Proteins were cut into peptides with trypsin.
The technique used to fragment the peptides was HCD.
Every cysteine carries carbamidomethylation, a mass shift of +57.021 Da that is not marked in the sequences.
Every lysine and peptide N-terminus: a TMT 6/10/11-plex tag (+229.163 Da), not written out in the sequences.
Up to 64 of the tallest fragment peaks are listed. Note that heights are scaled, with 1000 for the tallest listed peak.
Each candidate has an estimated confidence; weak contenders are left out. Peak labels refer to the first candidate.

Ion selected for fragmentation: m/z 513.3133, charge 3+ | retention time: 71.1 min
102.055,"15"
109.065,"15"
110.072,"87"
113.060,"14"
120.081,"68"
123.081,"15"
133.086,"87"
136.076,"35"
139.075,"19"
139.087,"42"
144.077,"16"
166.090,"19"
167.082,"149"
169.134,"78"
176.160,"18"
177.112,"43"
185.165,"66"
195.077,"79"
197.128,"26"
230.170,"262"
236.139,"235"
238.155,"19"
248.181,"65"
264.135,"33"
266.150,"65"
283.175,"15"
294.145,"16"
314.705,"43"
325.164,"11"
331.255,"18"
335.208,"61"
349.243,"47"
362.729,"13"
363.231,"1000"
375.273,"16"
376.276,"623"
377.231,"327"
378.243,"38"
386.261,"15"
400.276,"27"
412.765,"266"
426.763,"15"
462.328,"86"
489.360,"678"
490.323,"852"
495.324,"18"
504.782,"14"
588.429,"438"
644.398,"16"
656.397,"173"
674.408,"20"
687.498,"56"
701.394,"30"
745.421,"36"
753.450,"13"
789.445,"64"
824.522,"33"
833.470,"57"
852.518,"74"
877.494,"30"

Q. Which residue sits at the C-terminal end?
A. Lysine (K).

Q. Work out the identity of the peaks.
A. 376.276 (y1 +K), 489.360 (y2 +I), 588.429 (y3 +V), 687.498 (y4 +V), 490.323 (b2 +FL), 656.397 (b4-H3PO4), 753.450 (b5-H3PO4), 852.518 (b6-H3PO4), 349.243 (a1), 462.328 (a2), 169.134 (int PV-CO), 197.128 (int PV), 120.081 (imm(F)), 230.170 (cleaved tag)

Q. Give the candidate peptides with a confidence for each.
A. FLPS(ph)PVVIK
Confidence in the match: 0.99
Lower-ranked matches: none in contention

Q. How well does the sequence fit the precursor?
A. Error +6.1 ppm vs. calculated m/z 513.3102.

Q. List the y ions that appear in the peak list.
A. y1, y2, y3 and y4.

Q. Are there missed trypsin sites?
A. Missed sites: 0.

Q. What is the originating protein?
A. Cullin-3 (Cul3, Q9JLV5), residues 734 to 742 (other genes whose proteins hold it: 1).